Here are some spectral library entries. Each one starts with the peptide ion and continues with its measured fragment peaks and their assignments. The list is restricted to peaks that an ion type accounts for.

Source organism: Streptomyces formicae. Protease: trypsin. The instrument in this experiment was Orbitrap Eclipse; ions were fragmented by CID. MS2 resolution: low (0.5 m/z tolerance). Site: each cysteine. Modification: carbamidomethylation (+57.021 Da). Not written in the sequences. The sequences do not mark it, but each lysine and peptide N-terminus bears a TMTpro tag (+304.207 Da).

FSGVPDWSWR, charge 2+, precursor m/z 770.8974
424.2:2 = a_1+ / 452.2:32 = b_1+ / 453.2:3 = b_1+ 13C / 539.3:3 = b_2+ / 596.4:8 = b_3+
634.3:100 = y_4+ / 635.3:8 = y_4+ 13C / 667.4:6 = a_4+ / 695.4:33 = b_4+ / 696.3:3 = b_4+ 13C
761.9:9 = p-H2O++ / 829.4:3 = y_6-NH3+ / 846.4:19 = y_6+ / 847.3:2 = y_6+ 13C / 907.4:80 = b_6+
908.5:9 = b_6+ 13C / 1002.4:6 = y_8+ / 1089.5:21 = y_9+ / 1090.5:3 = y_9+ 13C / 1093.5:4 = b_7+
1180.5:4 = b_8+ / 1366.5:3 = b_9+
Confidence in the match: 0.99

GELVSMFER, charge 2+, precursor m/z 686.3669
287.1:6 = y_2-NH3+ / 362.2:6 = b_1+ / 434.1:15 = y_3-NH3+ / 451.3:36 = y_3+ / 452.3:12 = y_3+ 13C
491.3:34 = b_2+ / 565.3:7 = y_4-NH3+ / 582.2:6 = y_4+ / 604.4:30 = b_3+ / 669.3:23 = y_5+
677.4:100 = p-H2O++ / 703.4:28 = b_4+ / 768.3:14 = y_6+ / 772.5:29 = b_5-H2O+ / 790.4:26 = b_5+
791.4:8 = b_5+ 13C / 881.4:36 = y_7+ / 882.4:8 = y_7+ 13C / 903.4:23 = b_6-H2O+ / 921.6:46 = b_6+
922.4:12 = b_6+ 13C / 1010.4:8 = y_8+ / 1068.6:29 = b_7+ / 1197.5:83 = b_8+ / 1198.5:19 = b_8+ 13C
Confidence in the match: 0.99

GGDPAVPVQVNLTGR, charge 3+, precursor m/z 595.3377
232.1:6 = y_2+ / 333.2:2 = y_3+ / 401.2:20 = b_2-H2O+ or b_6++ / 492.3:100 = y_9++ / 534.2:5 = b_3+
560.3:11 = y_5+ / 577.4:17 = y_11++ / 659.3:3 = y_6+ / 702.4:22 = b_5+ / 703.3:5 = b_5+ 13C
777.4:10 = b_13++ / 787.3:3 = y_7+ / 801.5:56 = b_6+ / 802.4:16 = b_6+ 13C / 983.6:27 = y_9+
984.6:11 = y_9+ 13C
Confidence in the match: 0.99

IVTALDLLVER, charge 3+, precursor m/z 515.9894
175.1:12 = y_1+ / 287.1:5 = y_2-NH3+ / 304.1:28 = y_2+ / 315.2:2 = y_5++ / 345.2:17 = b_4++
385.2:7 = y_3-H2O+ / 401.8:45 = b_5++ / 403.2:100 = y_3+ / 404.2:31 = y_3+ 13C / 418.3:12 = b_1+
429.3:5 = y_7++ / 459.3:34 = b_6++ / 498.3:34 = y_4-H2O+ / 572.4:58 = b_8++ / 618.4:9 = b_3+
619.3:2 = b_3+ 13C / 622.4:42 = b_9++ / 629.4:15 = y_5+ / 686.9:12 = b_10++ / 689.5:31 = b_4+
690.5:18 = b_4+ 13C / 726.4:2 = y_6-H2O+ / 744.4:28 = y_6+ / 802.5:2 = b_5+ / 857.5:4 = y_7+
917.5:24 = b_6+ / 1030.6:2 = b_7+
Confidence in the match: 0.99

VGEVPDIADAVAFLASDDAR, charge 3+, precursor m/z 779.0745
246.2:6 = y_2+ / 361.2:10 = y_3+ / 433.3:2 = a_2+ / 476.2:31 = y_4+ / 477.2:6 = y_4+ 13C
545.2:3 = y_5-H2O+ / 563.2:68 = y_5+ / 564.2:28 = y_5+ 13C / 616.3:8 = y_6-H2O+ / 634.2:43 = y_6+
636.3:35 = b_10++ / 686.3:37 = b_11++ / 689.4:11 = b_4+ / 721.3:36 = b_12++ / 747.4:15 = y_7+
795.4:60 = b_13++ / 852.0:74 = b_14++ / 876.4:3 = y_8-H2O+ / 877.4:4 = y_8-NH3+ / 887.5:100 = b_15++
894.4:20 = y_8+ / 901.5:3 = b_6+ / 930.9:34 = b_16++ / 947.4:3 = y_9-H2O+ / 965.4:14 = y_9+
1064.4:4 = y_10+ / 1370.7:2 = b_11+
Confidence in the match: 0.99

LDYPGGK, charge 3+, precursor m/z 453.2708
331.7:100 = y_4++ / 397.2:16 = b_4++ / 413.2:5 = y_5++ / 416.8:3 = b_5-H2O++ / 425.7:18 = b_5++
508.3:14 = y_2+ / 509.3:3 = y_2+ 13C / 533.3:4 = b_2+ / 565.3:24 = y_3+ / 566.3:5 = y_3+ 13C
662.4:3 = y_4+ / 696.4:60 = b_3+ / 697.4:15 = b_3+ 13C
Confidence in the match: 0.99